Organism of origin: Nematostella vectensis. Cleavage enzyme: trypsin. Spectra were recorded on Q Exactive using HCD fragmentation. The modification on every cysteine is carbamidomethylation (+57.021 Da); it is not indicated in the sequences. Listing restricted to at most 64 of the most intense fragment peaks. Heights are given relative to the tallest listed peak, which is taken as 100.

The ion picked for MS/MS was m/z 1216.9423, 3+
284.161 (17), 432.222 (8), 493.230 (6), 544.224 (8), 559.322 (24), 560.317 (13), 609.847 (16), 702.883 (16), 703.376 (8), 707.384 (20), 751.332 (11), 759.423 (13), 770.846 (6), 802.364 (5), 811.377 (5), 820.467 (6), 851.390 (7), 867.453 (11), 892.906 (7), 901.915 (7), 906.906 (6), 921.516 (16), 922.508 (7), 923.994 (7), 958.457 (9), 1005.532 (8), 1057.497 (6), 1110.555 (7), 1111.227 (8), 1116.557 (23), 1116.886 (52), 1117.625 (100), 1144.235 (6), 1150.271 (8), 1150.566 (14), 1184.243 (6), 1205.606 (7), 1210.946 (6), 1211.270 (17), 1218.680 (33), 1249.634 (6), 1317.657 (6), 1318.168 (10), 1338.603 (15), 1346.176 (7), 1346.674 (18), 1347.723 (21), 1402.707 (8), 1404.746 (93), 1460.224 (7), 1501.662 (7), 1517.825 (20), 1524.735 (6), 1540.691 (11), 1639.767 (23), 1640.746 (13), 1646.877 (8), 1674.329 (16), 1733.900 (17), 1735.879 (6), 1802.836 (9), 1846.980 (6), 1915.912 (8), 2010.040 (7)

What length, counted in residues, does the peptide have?
Peptide length = 32 residues.

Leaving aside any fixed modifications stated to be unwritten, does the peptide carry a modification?
No reportable modification.

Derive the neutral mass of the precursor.
The expression (m/z − 1.00728) × 3 evaluates to 3647.805 Da.

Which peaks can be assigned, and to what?
432.222  y3 +QER
560.317  y4 +K
707.384  y5 +F
820.467  y6 +I
921.516  y7 +T
1117.625  y9 +PV
559.322  y9 2+
1218.680  y10 +T
609.847  y10 2+
1347.723  y11 +E
1404.746  y12 +G
702.883  y12 2+
1517.825  y13 +I
759.423  y13 2+
1646.877  y14 +E
1733.900  y15 +S
867.453  y15 2+
1846.980  y16 +L
923.994  y16 2+
2010.040  y17 +Y
1005.532  y17 2+
1317.657  y22 2+
1346.176  y23 2+ +G
1402.707  y24 2+ +L
1460.224  y25 2+ +D
1524.735  y26 2+ +E
1674.329  y29 2+ +PTT
1116.557  y29 3+
958.457  b9
1540.691  b14
770.846  b14 2+
1639.767  b15 +V
1802.836  b16 +Y
901.915  b16 2+
1915.912  b17 +L
284.161  b3-H2O
811.377  b15-H2O 2+
892.906  b16-H2O 2+
1057.497  b19-H2O 2+
1210.946  p-H2O 3+
1211.270  p-NH3 3+
493.230  YLSE internal
544.224  PTTED internal
1116.886  y29 3+ 13C
1318.168  y22 2+ 13C
1346.674  y23 2+ 13C

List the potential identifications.
VTTPTTEDLGHCDLVYLSEIGETPVTIFKQER
Probability correct: 99%